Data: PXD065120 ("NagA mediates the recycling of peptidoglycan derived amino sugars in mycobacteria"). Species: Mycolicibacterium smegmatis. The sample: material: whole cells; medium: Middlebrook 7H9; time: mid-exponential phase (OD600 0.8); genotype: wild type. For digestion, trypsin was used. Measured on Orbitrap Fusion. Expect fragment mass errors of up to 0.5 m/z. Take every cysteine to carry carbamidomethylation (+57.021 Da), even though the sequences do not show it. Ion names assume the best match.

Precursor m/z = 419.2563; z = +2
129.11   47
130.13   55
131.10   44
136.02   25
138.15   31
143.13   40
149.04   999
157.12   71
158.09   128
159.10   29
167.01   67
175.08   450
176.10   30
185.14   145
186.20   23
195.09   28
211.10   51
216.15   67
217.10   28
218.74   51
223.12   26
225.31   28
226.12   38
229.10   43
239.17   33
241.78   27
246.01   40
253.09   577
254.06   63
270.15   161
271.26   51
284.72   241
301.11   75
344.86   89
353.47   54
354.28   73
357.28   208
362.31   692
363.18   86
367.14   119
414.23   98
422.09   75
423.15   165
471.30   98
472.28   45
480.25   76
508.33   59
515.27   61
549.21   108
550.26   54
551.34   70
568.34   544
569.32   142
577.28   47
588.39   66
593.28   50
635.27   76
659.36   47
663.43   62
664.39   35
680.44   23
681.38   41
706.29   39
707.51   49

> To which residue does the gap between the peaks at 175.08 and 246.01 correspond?
They sit 70.93 apart, and that matches alanine (A) (residue mass 71.04).

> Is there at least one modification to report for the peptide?
Modifications to report: none.

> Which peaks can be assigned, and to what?
175.08 [y1 +R]; 246.01 [y2 +A]; 471.30 [y4 +PQ]; 568.34 [y5 +P]; 284.72 [y5^2+]; 270.15 [b2 +LR]; 367.14 [b3 +P]; 663.43 [b6 +PQA]; 157.12 [y1-18]; 158.09 [y1-17]; 229.10 [y2-17]; 357.28 [y3-17]; 253.09 [b2-17]; 569.32 [y5 M+1]; 664.39 [b6 M+1]

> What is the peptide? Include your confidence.
LRPPQAR
Match confidence: 99%

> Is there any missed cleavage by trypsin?
Zero.